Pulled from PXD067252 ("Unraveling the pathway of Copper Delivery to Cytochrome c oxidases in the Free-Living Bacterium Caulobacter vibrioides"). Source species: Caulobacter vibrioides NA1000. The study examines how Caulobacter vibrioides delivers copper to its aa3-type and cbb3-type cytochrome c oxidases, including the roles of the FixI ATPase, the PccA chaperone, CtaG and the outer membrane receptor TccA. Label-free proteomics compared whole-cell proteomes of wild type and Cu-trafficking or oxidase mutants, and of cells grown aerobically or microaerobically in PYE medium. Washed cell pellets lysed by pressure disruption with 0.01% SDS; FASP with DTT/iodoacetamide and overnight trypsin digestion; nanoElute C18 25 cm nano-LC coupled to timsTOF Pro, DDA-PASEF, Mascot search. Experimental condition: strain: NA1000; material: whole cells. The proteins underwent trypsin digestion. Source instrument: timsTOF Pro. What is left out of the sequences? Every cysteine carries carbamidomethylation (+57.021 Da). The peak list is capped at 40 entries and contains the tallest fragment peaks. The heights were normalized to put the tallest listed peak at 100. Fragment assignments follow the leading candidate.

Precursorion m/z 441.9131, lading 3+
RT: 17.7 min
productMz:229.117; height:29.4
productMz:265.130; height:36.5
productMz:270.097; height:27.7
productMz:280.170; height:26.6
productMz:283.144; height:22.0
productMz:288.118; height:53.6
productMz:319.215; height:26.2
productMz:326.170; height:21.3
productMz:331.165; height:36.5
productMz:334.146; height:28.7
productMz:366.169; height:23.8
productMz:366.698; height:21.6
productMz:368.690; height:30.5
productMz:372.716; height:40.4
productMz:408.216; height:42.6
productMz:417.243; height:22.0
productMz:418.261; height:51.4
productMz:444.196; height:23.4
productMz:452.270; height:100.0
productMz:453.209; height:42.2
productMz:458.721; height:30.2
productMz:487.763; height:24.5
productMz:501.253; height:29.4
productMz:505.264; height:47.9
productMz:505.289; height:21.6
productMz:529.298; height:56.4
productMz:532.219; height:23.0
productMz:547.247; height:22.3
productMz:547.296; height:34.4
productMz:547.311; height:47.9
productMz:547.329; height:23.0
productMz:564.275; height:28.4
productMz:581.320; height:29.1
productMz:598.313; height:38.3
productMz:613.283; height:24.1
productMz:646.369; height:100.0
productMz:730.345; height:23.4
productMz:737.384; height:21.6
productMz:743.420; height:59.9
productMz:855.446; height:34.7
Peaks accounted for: int VQ[+0.9840] = 229.12; int Q[+0.9840]TG = 288.12; int EPV = 326.17; b6-NH3++ = 331.17; y4 = 418.26; y9++ = 505.26; y5-H2O = 529.30; b5-NH3 = 564.28; y11++ = 598.31; y6 = 646.37; y7 = 743.42
Putative peptide: KSVHEPVQ[+0.9840]TGLK
Confidence: firm
Next best: -
Calculated mass: 1322.7194 Da | Error: -1.5 ppm | Intensity explained: 37% | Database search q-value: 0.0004 | Protein: ATP synthase subunit alpha (atpA, B8H5I2) | Neutral mass: 1322.717 Da